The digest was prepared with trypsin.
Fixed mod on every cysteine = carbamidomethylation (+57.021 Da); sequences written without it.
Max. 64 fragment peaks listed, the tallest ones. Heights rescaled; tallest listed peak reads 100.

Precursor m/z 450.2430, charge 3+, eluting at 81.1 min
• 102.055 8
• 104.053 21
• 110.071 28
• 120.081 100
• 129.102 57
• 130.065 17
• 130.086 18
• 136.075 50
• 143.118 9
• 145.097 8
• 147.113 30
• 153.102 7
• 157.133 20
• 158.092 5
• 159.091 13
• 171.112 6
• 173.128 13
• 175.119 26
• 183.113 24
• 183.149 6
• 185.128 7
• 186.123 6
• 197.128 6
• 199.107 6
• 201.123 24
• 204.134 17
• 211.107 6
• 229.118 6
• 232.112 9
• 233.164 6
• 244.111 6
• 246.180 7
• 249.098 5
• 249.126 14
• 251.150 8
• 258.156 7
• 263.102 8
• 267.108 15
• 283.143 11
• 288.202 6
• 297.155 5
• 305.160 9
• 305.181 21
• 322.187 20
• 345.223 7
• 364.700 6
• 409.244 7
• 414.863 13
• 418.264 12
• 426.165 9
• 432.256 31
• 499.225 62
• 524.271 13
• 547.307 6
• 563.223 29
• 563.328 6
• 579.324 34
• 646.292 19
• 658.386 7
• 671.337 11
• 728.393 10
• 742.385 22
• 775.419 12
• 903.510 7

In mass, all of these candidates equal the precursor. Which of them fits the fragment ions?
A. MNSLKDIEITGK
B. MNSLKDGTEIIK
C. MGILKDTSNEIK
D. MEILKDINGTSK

A fits best. Compare the matched b and y ions: 7 for A, 3 for B, 1 for C and 1 for D.

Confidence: near certain, 99%
Peak labels: {"102.055": "imm E", "104.053": "imm M", "129.102": "y1-H2O", "130.086": "y1-NH3", "147.113": "y1", "186.123": "y2-H2O", "201.123": "y4-NH3++", "204.134": "y2", "305.181": "y3", "322.187": "y6-NH3++", "418.264": "y4", "547.307": "y5", "775.419": "y7", "903.510": "y8"}